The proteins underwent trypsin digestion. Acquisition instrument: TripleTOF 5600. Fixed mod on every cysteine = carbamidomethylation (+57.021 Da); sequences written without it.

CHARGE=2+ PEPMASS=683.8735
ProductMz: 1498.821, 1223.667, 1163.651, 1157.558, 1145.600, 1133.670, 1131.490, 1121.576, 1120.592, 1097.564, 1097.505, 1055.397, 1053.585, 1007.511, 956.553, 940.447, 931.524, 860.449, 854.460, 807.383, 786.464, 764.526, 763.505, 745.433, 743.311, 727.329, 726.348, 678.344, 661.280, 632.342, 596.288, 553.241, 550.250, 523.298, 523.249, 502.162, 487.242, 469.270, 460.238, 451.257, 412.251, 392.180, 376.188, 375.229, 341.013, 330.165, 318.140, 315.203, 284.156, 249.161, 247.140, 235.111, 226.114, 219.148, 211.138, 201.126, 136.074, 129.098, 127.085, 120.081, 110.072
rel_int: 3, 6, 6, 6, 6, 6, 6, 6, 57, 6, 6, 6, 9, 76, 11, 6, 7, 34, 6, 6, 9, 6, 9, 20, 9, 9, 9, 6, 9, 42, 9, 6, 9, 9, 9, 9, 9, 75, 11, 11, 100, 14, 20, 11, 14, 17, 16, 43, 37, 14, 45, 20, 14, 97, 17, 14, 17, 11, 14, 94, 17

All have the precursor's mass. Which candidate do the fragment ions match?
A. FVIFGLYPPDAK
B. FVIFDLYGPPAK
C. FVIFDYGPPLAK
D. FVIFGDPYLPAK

B.

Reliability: confident, 99%
Fragment assignments: 315.20 y3 +PAK, 412.25 y4 +P, 469.27 y5 +G, 632.34 y6 +Y, 745.43 y7 +L, 860.45 y8 +D, 1007.51 y9 +F, 1120.59 y10 +I, 247.14 b2 +FV, 201.13 y2-NH3, 219.15 a2, 318.14 int YGP, 392.18 int DLY, 120.08 immonium F, 136.07 immonium Y